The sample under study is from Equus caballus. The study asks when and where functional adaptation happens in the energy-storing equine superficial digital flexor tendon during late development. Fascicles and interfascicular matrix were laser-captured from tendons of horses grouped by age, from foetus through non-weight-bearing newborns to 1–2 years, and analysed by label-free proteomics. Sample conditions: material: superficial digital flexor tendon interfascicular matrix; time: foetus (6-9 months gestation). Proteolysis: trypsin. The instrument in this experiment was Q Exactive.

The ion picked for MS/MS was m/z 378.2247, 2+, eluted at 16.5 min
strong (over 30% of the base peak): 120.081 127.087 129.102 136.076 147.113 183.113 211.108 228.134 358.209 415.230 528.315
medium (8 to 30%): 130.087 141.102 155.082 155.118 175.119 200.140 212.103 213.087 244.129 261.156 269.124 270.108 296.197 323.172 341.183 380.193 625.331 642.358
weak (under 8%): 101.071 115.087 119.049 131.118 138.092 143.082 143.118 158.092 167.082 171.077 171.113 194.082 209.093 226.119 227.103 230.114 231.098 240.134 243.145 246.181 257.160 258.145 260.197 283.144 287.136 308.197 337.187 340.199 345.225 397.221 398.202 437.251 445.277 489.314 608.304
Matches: {"LNIGPNK": "confident"}
Modifications: none; Formula: C33H58N10O10; Calculated monoisotopic mass: 754.4337 Da; Explained intensity: 63%; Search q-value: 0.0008; From protein: Collagen alpha-3(VI) chain (COL6A3, A0A5F5PTP6); Position in protein: 1572-1578; Organism: Equus caballus; Observed mass: 754.435 Da; Order not shown by the fragments: none
Fragment matches: y1 = 147.113, y2 = 261.156, y3 = 358.209, y4 = 415.230, y5 = 528.315, y6 = 642.358, b2 = 228.134, y1-H2O = 129.102, y1-NH3 = 130.087, y2-H2O = 243.145, y2-NH3 = 244.129, y3-H2O = 340.199, y3-NH3 = 341.183, y4-H2O = 397.221, y4-NH3 = 398.202, y6-NH3 = 625.331, b2-NH3 = 211.108, a2 = 200.140, int. GP-CO = 127.087, int. IG-CO = 143.118, int. GP = 155.082, int. IG = 171.113, int. PN = 212.103, int. GPN = 269.124